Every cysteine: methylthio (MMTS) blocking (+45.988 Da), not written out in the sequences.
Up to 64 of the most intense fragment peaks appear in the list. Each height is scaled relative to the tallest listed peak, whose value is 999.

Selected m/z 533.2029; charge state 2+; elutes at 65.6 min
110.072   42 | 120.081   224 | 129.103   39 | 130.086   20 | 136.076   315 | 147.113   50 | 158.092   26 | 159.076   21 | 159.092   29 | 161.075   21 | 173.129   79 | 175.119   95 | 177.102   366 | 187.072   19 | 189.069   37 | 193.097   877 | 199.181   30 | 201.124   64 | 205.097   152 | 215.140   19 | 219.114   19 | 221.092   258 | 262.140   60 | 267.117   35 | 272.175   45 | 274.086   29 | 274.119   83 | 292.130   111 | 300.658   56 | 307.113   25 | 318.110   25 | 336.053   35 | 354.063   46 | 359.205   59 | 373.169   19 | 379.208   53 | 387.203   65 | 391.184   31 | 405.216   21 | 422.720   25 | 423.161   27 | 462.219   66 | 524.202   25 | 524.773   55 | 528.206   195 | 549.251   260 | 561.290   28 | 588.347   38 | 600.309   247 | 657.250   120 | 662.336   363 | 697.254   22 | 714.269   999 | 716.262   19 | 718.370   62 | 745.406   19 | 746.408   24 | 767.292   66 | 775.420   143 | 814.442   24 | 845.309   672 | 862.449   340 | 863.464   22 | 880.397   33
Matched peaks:
mz,ion
175.12,y1 +R
379.21,y3 +GF
528.21,y4 +C
657.25,y5 +E
714.27,y6 +G
845.31,y7 +M
423.16,y7++
221.09,b2 +GY
158.09,y1-NH3
193.10,a2
524.20,prec-H2O++
159.08,internal GE-CO
161.08,internal MG-CO
177.10,internal GF-CO
187.07,internal GE
189.07,internal MG
205.10,internal GF
318.11,internal MGE
120.08,immonium F
136.08,immonium Y
Call: GYMGECGFR
Match probability: 99%
Formula: C44H64N12O13S3; Mass error: +3.2 ppm; Cleavages seen: 6 of 8; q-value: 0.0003; Protein match: Alanine aminotransferase 1 (Gpt, P25409); Position in protein: 315-323; Precursor neutral mass: 1064.391 Da; Stretches of unproven order: G1-Y2, G7-F8

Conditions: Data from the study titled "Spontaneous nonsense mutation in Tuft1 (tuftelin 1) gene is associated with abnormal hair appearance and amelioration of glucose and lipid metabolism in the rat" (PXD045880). Species: Rattus norvegicus. The sample: strain: BXH6 recombinant inbred; material: liver; genotype: wild type. The sample was digested using trypsin. Mass spectrometer: Orbitrap Exploris 480. Fragmentation method: HCD.